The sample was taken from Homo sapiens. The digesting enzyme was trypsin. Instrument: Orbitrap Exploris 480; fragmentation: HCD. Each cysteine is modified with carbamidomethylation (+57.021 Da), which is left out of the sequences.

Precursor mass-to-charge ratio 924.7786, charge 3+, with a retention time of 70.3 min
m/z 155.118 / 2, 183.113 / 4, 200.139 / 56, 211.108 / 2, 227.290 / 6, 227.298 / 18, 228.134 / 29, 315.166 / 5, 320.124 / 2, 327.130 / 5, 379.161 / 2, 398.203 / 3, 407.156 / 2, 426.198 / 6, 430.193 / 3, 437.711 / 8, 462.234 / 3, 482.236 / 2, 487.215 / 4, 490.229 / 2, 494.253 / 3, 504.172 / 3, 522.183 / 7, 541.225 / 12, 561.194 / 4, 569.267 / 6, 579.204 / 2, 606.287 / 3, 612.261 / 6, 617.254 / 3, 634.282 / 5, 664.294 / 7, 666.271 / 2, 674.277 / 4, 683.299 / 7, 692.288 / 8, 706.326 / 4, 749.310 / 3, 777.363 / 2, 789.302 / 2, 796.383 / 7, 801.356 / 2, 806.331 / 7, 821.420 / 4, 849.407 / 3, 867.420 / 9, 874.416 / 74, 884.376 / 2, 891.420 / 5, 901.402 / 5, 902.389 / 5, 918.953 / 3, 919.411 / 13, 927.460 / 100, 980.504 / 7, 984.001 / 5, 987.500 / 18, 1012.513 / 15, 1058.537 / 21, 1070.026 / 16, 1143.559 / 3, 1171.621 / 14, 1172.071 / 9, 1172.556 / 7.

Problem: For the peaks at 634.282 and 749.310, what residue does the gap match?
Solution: Gap of 115.028 observed, consistent with residue mass 115.027 for aspartate (D).

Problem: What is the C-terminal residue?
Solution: R = arginine.

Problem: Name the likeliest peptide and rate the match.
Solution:
- NISDGFDGIPDNVDAALALPAHSYSGR, confident

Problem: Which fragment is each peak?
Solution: a2 (200.139), b2-NH3 (211.108), b2 (228.134), b3 (315.166), DGF internal (320.124), PDN internal (327.130), SDGF internal (407.156), PDNV internal (426.198), b4 (430.193), y8++ (437.711), y4 (482.236), b5 (487.215), y9++ (494.253), PDNVD internal (541.225), y5 (569.267), a6 (606.287), PDNVDA internal (612.261), b6-NH3 (617.254), b6 (634.282), y6 (706.326), b7 (749.310), y7 (777.363), b8-NH3 (789.302), b8 (806.331), y16++ (821.420), y8 (874.416), a9 (891.420), b9-H2O (901.402), b9-NH3 (902.389), y18-NH3++ (918.953), b9 (919.411), y18++ (927.460), y19++ (984.001), y9 (987.500), y20++ (1012.513), y10 (1058.537), y21++ (1070.026), y22++ (1143.559), y11 (1171.621), y23++ (1172.071)